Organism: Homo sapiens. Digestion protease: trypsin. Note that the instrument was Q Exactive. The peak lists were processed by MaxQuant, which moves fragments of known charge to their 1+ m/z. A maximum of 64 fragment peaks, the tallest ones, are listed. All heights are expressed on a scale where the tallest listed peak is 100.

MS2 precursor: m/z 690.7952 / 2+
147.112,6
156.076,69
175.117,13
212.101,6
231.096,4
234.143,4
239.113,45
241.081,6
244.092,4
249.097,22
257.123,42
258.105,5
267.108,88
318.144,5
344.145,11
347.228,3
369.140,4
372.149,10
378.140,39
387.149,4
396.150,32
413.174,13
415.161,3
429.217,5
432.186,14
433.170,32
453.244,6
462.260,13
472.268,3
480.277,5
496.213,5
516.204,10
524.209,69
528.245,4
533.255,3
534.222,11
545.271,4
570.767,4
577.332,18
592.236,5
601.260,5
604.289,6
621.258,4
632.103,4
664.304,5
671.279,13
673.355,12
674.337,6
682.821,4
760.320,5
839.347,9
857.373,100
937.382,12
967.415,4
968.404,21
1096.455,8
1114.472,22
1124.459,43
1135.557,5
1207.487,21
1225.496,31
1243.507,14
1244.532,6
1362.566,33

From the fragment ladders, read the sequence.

Taking the precursor at m/z 690.7952 with its charge of 2+, we get a neutral mass of 1379.576 Da.

Here is the y series, read from the C-terminus and starting from water plus a proton (19.018):
y1 156.076: +137.058 = H
y2 257.123: +101.047 = T
y3 372.149: +115.026 = D
y5 592.236: +220.087 = a gap consistent with G + Y
y7 760.320: +168.084 = a gap consistent with A + P
y8 857.373: +97.053 = P
y10 1114.472: +257.099 = a gap consistent with A + W, or E + Q
y11 1243.507: +129.035 = E
Final y -> MH+: 137.08 = H

b-ion series, N-terminus onward, starting at 1.007 (a proton):
b2 267.108: +266.101 = a gap consistent with E + H
b3 396.150: +129.042 = E
b4 524.209: +128.059 = Q
b5 621.258: +97.049 = P
b 1124.459: +503.201 = a gap (residues unknown)
b 1225.496: +101.037 = T
Last b ion to whole peptide (MH+, less water): 137.08 = H

What the steps support is HEEQP{168.084}{220.087}DTH; they leave the rest open.

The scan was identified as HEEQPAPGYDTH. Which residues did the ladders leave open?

The gap of 168.084 is AP, calculated 168.090.
The gap of 220.087 is GY, calculated 220.085.
The peptide's calculated mass is 1379.574 Da.

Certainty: 99%
Explained peaks: 857.373 y8, 267.108 b2, 524.209 b4, 156.076 y1, 239.113 a2, 1124.459 b10, 257.123 y2, 378.140 b3-H2O, 396.150 b3, 433.170 internal PGYD, 1225.496 b11, 249.097 b2-H2O, 1114.472 y10, 968.404 y9-NH3, 1207.487 b11-H2O, 1243.507 y11, 671.279 y6-H2O, 372.149 y3, 1096.455 y10-H2O, 592.236 y5, 601.260 internal PAPGYD, 760.320 y7, 496.213 b9-H2O²⁺, 258.105 internal EQ, 318.144 internal PGY, 387.149 internal EEQ, 369.140 internal EEQ-H2O, 967.415 y9-H2O, 621.258 b5